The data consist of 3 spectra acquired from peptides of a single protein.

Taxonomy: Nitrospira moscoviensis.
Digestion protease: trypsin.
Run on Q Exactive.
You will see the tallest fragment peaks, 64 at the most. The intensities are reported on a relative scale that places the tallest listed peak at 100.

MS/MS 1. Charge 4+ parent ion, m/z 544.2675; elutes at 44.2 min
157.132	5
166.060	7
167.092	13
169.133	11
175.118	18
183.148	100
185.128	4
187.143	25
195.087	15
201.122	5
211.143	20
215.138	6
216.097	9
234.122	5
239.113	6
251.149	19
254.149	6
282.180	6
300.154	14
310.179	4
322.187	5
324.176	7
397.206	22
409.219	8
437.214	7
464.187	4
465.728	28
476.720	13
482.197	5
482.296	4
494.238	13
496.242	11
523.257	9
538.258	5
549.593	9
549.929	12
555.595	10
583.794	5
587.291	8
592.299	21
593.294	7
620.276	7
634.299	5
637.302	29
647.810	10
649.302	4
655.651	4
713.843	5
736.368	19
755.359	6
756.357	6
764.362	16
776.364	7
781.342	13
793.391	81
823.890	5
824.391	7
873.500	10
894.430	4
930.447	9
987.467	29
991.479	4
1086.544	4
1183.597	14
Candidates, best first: {"PIADIHTNEPVGHGVNNSFR": "90%"}
Marked peaks:
* 175.118 = y1+
* 322.187 = y2+
* 409.219 = y3+
* 523.257 = y4+
* 637.302 = y5+
* 736.368 = y6+
* 793.391 = y7+
* 930.447 = y8+
* 465.728 = y8++
* 987.467 = y9+
* 494.238 = y9++
* 1086.544 = y10+
* 1183.597 = y11+
* 592.299 = y11++
* 713.843 = y13++
* 764.362 = y14++
* 555.595 = y15+++
* 593.294 = y16+++
* 211.143 = b2+
* 282.180 = b3+
* 397.206 = b4+
* 324.176 = b6++
* 991.479 = b9+
* 496.242 = b9++
* 620.276 = y5-NH3+
* 776.364 = y7-NH3+
* 583.794 = y11-NH3++
* 647.810 = y12-H2O++
* 755.359 = y14-H2O++
* 823.890 = y15-H2O++
* 824.391 = y15-NH3++
* 183.148 = a2+
* 157.132 = IA-CO internal
* 167.092 = GH-CO internal
* 185.128 = IA internal
* 195.087 = GH internal
* 216.097 = TN internal
* 239.113 = HT internal
* 251.149 = IH internal
* 254.149 = PVG internal
* 300.154 = IAD internal
* 437.214 = ADIH internal
* 482.197 = HTNE internal

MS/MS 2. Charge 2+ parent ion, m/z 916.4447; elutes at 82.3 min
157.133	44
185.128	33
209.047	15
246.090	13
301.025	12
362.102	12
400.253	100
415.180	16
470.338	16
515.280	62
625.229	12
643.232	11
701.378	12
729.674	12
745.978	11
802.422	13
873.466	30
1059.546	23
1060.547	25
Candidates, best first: {"AIDDMNLWATSVN[+0.9840]GPVK": "99%"}
Marked peaks:
* 400.253 = y4+
* 515.280 = y5+
* 701.378 = y7+
* 802.422 = y8+
* 873.466 = y9+
* 1059.546 = y10+
* 185.128 = b2+
* 415.180 = b4+
* 643.232 = b6-NH3+
* 157.133 = a2+
* 246.090 = MN internal
* 362.102 = DDM internal
* 1060.547 = y10+ isotope

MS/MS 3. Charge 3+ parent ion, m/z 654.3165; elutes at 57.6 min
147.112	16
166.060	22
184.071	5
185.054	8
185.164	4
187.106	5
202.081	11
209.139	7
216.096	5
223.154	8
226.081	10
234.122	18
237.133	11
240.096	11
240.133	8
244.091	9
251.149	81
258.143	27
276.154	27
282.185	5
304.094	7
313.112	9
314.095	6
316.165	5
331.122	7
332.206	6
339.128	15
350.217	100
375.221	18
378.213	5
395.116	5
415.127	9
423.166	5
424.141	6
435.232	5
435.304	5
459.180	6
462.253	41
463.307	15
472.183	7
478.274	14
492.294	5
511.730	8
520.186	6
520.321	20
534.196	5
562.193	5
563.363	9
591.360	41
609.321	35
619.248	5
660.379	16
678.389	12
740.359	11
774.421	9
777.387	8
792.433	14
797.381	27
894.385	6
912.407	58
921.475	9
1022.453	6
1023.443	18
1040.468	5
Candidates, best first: {"IHVIGASNEQN[+0.9840]GMFSVEK": "99%"}
Marked peaks:
* 147.112 = y1+
* 276.154 = y2+
* 375.221 = y3+
* 462.253 = y4+
* 609.321 = y5+
* 740.359 = y6+
* 797.381 = y7+
* 912.407 = y8+
* 1040.468 = y9+
* 251.149 = b2+
* 350.217 = b3+
* 520.321 = b5+
* 591.360 = b6+
* 678.389 = b7+
* 792.433 = b8+
* 921.475 = b9+
* 258.143 = y2-H2O+
* 1022.453 = y9-H2O+
* 1023.443 = y9-NH3+
* 511.730 = y9-H2O++
* 332.206 = b3-H2O+
* 660.379 = b7-H2O+
* 774.421 = b8-H2O+
* 223.154 = a2+
* 563.363 = a6+
* 184.071 = SN-H2O internal
* 187.106 = SV internal
* 202.081 = SN internal
* 209.139 = HV-CO internal
* 216.096 = GAS internal
* 226.081 = NE-H2O internal
* 237.133 = HV internal
* 244.091 = NE internal
* 304.094 = N[+0.9840]GM internal
* 313.112 = SNE-H2O internal
* 331.122 = SNE internal
* 423.166 = GMFS internal
* 459.180 = SNEQ internal

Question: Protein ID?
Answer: Plastocyanin-like domain-containing protein (NITMOv2_3660, A0A0K2GHG0).